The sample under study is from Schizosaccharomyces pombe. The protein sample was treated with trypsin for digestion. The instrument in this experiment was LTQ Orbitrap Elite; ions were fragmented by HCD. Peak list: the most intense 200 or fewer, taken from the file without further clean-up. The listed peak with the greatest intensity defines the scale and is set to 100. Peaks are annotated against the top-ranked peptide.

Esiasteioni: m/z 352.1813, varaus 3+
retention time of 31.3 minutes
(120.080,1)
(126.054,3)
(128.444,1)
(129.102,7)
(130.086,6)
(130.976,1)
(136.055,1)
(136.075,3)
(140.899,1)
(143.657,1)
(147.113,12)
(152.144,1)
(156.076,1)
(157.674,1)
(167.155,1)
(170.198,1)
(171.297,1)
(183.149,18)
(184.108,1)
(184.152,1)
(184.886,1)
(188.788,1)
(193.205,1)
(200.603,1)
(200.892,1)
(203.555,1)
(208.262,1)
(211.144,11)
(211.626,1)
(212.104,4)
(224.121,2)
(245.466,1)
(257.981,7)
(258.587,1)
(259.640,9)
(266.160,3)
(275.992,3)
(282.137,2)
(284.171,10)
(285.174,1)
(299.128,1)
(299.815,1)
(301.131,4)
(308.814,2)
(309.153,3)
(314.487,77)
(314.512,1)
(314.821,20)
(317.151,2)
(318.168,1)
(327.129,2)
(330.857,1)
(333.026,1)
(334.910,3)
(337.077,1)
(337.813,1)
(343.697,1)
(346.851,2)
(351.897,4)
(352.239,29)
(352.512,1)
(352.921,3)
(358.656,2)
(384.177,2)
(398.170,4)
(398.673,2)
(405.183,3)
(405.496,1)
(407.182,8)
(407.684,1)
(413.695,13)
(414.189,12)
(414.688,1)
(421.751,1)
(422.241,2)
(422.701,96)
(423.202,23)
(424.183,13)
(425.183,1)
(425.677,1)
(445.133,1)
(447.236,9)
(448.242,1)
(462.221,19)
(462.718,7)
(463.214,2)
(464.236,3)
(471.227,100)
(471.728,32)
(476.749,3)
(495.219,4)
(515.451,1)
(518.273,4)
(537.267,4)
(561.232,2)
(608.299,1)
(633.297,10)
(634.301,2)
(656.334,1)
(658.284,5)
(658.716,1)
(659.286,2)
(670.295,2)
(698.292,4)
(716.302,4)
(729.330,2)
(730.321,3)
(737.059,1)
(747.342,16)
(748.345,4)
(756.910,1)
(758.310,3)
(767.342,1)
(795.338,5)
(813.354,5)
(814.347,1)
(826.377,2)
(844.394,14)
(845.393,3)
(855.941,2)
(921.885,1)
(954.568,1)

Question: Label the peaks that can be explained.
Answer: y8++ = 471.227, y7++ = 422.701, y8+++ = 314.487, y8++ M+1 = 471.728, y7++ M+1 = 423.202, y8+++ M+1 = 314.821, y8-H2O++ = 462.221, a2 = 183.149, y6 = 747.342, y7 = 844.394, PPND internal = 424.183, y7-H2O++ = 413.695, y1 = 147.113, y7-NH3++ = 414.189, b2 = 211.144, y2 = 284.171, y5 = 633.297, y3 = 447.236, y4++ = 259.640, y1-H2O = 129.102, y8-H2O++ M+1 = 462.718, y1-NH3 = 130.086, PPNDAY internal = 658.284, PNDAYH internal = 698.292, y4 = 518.273, YH internal = 301.131, y6 M+1 = 748.345, PN internal = 212.104, PNDA internal = 398.170, PPNDA internal = 495.219, b5 = 537.267, y7 M+1 = 845.393, imm. Y = 136.075, y2-H2O = 266.160, y6-NH3 = 730.321, y7-H2O = 826.377, PND internal = 327.129, y5 M+1 = 634.301, b4 = 422.241, y5++ = 317.151, PNDAY internal = 561.232, y6-H2O = 729.330, y7+++ = 282.137, PPNDAY internal M+1 = 659.286, y3++ = 224.121, PN-CO internal = 184.108, y3 M+1 = 448.242, a2 M+1 = 184.152, PPND internal M+1 = 425.183, b6 = 608.299, y7-NH3++ M+1 = 414.688, y2 M+1 = 285.174

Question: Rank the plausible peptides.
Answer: LPPNDAYHK
How sure: 99%
Alternative assignments: none found